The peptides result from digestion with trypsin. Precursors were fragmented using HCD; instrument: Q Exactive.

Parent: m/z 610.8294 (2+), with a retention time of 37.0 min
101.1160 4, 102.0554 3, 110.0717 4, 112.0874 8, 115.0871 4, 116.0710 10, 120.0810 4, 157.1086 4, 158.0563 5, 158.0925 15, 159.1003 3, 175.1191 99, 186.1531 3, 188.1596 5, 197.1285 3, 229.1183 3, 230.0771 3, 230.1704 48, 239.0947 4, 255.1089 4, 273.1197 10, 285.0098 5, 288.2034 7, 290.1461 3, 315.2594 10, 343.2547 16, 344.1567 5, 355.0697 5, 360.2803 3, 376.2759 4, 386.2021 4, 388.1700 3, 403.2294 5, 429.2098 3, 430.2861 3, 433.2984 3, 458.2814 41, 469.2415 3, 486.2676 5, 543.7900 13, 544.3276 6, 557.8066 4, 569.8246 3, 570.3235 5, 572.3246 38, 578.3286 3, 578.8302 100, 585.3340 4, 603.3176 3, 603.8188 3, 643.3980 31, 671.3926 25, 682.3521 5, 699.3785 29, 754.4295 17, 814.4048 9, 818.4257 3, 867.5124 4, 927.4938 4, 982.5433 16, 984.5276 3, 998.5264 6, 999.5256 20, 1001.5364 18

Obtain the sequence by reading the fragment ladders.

Neutral precursor mass: 1219.644 Da, from m/z 610.8294 at charge 2+.

y series, read from the C-terminus, starting from water plus a proton (19.018):
y1 175.1191: +156.1013 = R
y2 290.1461: +115.0270 = D
y3 403.2294: +113.0833 = L/I
The whole peptide (MH+) lies 817.42 above the last y ion, matching an open gap

With a proton (1.007) as the starting point, the b ladder from the N-terminus reads:
b1 343.2547: +342.2474 = L/I with the terminal +229.16
b2 458.2814: +115.0267 = D
b3 572.3246: +114.0432 = N
b4 671.3926: +99.0680 = V
b5 818.4257: +147.0331 = M(+15.99)
Going from the last b ion to the whole peptide (MH+ minus water): 384.22 = an open gap

Match = [TMT6plex]-LDNVM[Oxidation]LDR, mass (calc.) = 1219.643 Da. The masses do not tell L from I, so that choice is not read from the ladders.

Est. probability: 0.99
Interpreted peaks: p-CH4SO++ at 578.8302, y1 at 175.1191, cleaved tag at 230.1704, b2 at 458.2814, b3 at 572.3246, a4 at 643.3980, y6-CH4SO at 699.3785, b4 at 671.3926, b5-CH4SO at 754.4295, b7-CH4SO at 982.5433, b1 at 343.2547, y1-NH3 at 158.0925, a1 at 315.2594, y2-NH3 at 273.1197, y7-CH4SO at 814.4048, immonium R-NH3 at 112.0874, a3 at 544.3276, y3 at 403.2294, y4-CH4SO at 486.2676, b6-CH4SO at 867.5124, y1-H2O at 157.1086, y3-NH3 at 386.2021, y5-CH4SO at 585.3340, y2 at 290.1461, a2 at 430.2861, b5 at 818.4257